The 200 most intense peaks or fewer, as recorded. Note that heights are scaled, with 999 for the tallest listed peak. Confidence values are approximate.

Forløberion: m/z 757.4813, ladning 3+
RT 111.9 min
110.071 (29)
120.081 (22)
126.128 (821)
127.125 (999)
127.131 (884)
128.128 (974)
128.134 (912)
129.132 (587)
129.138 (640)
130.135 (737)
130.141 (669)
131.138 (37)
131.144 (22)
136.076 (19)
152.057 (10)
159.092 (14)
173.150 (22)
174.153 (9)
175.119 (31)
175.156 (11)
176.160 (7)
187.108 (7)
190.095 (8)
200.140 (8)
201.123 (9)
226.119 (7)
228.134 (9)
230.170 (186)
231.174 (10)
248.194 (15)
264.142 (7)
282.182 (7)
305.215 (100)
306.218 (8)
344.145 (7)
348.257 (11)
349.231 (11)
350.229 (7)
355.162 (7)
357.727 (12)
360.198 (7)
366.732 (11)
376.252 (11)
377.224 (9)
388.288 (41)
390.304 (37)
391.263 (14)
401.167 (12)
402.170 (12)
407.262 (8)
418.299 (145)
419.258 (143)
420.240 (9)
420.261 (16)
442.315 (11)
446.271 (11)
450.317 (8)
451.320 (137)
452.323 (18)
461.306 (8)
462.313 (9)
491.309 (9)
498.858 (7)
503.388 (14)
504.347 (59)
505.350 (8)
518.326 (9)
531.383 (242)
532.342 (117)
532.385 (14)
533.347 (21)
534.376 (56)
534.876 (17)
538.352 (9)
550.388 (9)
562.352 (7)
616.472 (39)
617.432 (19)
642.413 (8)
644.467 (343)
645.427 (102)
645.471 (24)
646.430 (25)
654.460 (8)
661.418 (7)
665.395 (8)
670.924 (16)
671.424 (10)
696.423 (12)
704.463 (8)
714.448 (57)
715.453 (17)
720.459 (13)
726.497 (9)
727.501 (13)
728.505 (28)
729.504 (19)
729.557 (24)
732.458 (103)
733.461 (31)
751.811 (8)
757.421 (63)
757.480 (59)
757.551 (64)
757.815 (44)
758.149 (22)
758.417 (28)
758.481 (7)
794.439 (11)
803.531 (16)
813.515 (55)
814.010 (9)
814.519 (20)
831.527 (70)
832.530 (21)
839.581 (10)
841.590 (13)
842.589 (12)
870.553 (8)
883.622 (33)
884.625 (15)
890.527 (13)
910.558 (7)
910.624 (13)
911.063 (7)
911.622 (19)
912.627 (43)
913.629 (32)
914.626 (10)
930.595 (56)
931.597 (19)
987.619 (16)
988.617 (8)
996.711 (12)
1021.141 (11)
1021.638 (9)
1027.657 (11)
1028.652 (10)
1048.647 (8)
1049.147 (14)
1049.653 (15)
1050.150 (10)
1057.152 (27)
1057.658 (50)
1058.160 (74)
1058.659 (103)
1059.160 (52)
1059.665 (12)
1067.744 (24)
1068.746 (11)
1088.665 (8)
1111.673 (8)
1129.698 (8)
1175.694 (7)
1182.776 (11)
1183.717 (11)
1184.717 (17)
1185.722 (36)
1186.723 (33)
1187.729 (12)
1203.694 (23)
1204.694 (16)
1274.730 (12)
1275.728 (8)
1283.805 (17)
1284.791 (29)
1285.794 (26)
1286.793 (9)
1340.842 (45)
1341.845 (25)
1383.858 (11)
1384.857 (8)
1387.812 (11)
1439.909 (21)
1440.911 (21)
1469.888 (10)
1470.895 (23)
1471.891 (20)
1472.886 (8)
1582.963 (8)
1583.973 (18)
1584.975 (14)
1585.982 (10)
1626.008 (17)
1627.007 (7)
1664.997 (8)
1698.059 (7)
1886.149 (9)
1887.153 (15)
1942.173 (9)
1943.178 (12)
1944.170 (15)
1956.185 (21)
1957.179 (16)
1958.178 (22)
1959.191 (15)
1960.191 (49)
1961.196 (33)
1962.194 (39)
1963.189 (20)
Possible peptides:
- [+304.2071]-NILSVVGTDALK[+304.2071]K[+304.2071] (0.99)
Modified residues: a TMTpro tag on the N-terminus, a TMTpro tag on K12 and a TMTpro tag on K13
Molecular formula: C84[13C]21H183N19[15N]6O28
Calculated monoisotopic mass: 2269.4191 Da
Intensity explained: 75%
Backbone bonds with an ion: 12 of 12
Protein match: U4/U6 small nuclear ribonucleoprotein Prp4 (PRPF4, O43172)
Protein positions: 135-147
Stretches of unproven order: none
Peak annotations: 126.128 tag reporter, 127.125 tag reporter, 127.131 tag reporter, 128.128 tag reporter, 128.134 tag reporter, 129.132 tag reporter, 129.138 tag reporter, 130.135 tag reporter, 130.141 tag reporter, 131.138 tag reporter, 131.144 tag reporter, 305.215 intact tag, 306.218 intact tag M+1, 391.263 a1, 419.258 b1, 420.261 b1 M+1, 442.315 y2^2, 451.320 y1, 452.323 y1 M+1, 498.858 y3^2, 504.347 a2, 505.350 a2 M+1, 532.342 b2, 533.347 b2 M+1, 534.376 y4^2, 534.876 y4^2 M+1, 617.432 a3, 642.413 y6^2, 645.427 b3, 646.430 b3 M+1, 670.924 y7^2, 671.424 y7^2 M+1, 704.463 a4, 714.448 b4-H2O, 715.453 b4-H2O M+1, 720.459 y8^2, 732.458 b4, 733.461 b4 M+1, 751.811 precursor-NH3^3, 757.480 precursor^3, 757.815 precursor^3 M+1, 758.149 precursor^3 M+2, 758.481 precursor^3 M+3, 803.531 a5, 813.515 y10^2, 814.010 y10^2 M+1, 831.527 b5, 832.530 b5 M+1, 883.622 y2, 884.625 y2 M+1, 910.558 b12^2, 911.063 b12^2 M+1, 930.595 b6, 931.597 b6 M+1, 987.619 b7, 988.617 b7 M+1, 996.711 y3, 1067.744 y4, 1068.746 y4 M+1, 1088.665 b8, 1175.694 a9, 1182.776 y5, 1203.694 b9, 1204.694 b9 M+1, 1274.730 b10, 1275.728 b10 M+1, 1340.842 y7, 1341.845 y7 M+1, 1387.812 b11, 1439.909 y8, 1440.911 y8 M+1, 1626.008 y10, 1627.007 y10 M+1

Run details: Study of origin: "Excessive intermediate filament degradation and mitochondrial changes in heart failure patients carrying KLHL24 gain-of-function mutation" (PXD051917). The sample comes from Homo sapiens. The protease used was trypsin. Spectra from Orbitrap Exploris 480, fragmentation method HCD.